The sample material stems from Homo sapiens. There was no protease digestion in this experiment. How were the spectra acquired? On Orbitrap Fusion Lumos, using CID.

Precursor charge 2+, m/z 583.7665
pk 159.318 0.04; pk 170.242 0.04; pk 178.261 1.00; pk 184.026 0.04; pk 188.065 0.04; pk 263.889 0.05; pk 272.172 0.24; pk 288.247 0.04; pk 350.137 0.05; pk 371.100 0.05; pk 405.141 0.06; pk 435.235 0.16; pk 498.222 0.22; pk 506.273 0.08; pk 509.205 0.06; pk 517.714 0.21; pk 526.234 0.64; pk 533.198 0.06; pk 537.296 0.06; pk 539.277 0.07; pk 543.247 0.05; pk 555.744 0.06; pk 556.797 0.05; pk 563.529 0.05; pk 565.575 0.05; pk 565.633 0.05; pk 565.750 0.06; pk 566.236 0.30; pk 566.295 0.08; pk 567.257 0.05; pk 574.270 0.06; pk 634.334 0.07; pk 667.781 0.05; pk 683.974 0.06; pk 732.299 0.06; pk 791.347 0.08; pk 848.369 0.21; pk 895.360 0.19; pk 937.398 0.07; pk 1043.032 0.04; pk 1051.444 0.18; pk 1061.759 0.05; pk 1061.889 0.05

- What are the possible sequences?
  M(ox)EQQQAYRP - almost certain, 99%

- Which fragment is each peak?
  b_8^2 526.23; y_2 272.17; b_8-NH3^2 517.71; b_7 895.36; y_3 435.24; y_4 506.27; y_5 634.33; b_6 732.30; b_4 533.20; b_3 405.14

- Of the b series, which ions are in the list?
  b3, b4, b6, b7 and b8.

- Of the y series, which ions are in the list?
  y2, y3, y4 and y5.